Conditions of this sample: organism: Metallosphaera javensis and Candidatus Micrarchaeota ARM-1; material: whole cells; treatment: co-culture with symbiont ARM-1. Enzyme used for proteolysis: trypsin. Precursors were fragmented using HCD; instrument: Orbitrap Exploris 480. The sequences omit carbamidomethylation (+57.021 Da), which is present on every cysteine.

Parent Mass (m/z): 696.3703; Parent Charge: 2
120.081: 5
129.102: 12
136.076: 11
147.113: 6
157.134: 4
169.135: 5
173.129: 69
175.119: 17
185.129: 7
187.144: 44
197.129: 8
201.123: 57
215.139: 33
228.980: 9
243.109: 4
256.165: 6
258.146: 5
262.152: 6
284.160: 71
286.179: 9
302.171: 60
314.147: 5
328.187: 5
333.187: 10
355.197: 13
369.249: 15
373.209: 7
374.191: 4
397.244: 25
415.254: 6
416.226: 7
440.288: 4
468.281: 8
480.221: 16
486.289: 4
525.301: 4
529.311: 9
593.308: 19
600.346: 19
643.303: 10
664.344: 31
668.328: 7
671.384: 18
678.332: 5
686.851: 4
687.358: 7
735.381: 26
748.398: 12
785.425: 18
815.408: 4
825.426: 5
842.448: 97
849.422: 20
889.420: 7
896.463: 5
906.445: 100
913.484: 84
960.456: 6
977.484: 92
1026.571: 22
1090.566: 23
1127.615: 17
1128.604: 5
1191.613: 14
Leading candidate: SLTLAGNAAIM(+15.99)ASR
Match probability: 0.99
Mods: oxidation on M11
Calculated mass: 1390.7238 Da
Precursor mass error: +1.6 ppm
Cleavages seen: 12 of 13
Neutral mass: 1390.726 Da
Assignments:
175.119,y1
262.152,y2
333.187,y3
480.221,y4
593.308,y5
664.344,y6
735.381,y7
849.422,y8
906.445,y9
977.484,y10
1090.566,y11
1191.613,y12
201.123,b2
302.171,b3
415.254,b4
486.289,b5
416.226,y4-64
529.311,y5-64
600.346,y6-64
671.384,y7-64
785.425,y8-64
842.448,y9-64
889.420,y9-17
913.484,y10-64
960.456,y10-17
1026.571,y11-64
1127.615,y12-64
284.160,b3-18
397.244,b4-18
468.281,b5-18
525.301,b6-18
173.129,a2
687.358,precursor-18(2+)
157.134,int LA-28
185.129,int LA
187.144,int LT-28
197.129,int LT-18
215.139,int LT
243.109,int AGN
256.165,int AAI
314.147,int AGNA